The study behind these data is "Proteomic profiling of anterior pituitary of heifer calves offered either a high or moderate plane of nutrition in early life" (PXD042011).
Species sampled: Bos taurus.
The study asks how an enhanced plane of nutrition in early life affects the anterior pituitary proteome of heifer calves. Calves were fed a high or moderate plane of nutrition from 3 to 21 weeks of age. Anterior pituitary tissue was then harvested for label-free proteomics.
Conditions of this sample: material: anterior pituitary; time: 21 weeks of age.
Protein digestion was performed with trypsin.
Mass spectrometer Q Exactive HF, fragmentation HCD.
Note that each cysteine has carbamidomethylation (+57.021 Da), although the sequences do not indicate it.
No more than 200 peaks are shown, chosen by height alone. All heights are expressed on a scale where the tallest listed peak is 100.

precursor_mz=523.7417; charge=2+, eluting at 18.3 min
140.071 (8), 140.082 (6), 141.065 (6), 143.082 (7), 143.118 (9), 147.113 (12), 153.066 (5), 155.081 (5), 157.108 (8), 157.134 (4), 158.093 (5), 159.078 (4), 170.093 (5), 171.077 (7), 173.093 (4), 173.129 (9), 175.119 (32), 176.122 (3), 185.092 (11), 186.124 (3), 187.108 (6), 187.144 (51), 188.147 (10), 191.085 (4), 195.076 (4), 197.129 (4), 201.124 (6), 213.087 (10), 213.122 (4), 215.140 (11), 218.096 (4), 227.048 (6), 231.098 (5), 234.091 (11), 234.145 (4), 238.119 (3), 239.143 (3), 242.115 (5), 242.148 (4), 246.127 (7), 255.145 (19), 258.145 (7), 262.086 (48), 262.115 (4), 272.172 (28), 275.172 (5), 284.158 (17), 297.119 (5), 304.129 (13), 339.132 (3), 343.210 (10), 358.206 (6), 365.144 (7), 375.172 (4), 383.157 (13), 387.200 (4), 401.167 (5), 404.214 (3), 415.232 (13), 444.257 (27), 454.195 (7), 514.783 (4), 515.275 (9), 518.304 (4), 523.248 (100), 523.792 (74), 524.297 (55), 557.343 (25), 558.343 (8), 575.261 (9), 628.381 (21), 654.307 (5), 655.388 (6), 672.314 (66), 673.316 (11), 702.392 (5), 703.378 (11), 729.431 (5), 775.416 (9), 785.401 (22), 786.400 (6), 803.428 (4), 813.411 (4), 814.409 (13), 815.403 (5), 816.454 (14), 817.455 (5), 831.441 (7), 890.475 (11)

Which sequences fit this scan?
TCLPCGPGGK (confidence 0.99)

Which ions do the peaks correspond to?
147.113 [y1], 186.124 [y2-H2O], 187.108 [y2-NH3], 234.091 [a2], 262.086 [b2], 358.206 [y4], 375.172 [b3], 415.232 [y5], 575.261 [y6], 672.314 [y7], 673.316 [y7 isotope], 785.401 [y8], 786.400 [y8 isotope]

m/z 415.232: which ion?
The ion observed at m/z 415.232 is y5. It represents the last 5 residues (GPGGK), charge 1+.

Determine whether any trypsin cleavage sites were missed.
Zero missed sites.

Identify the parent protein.
Oxytocin-neurophysin 1 (OXT, P01175), residues 40 to 49.

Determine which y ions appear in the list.
y1, y4, y5, y6, y7 and y8.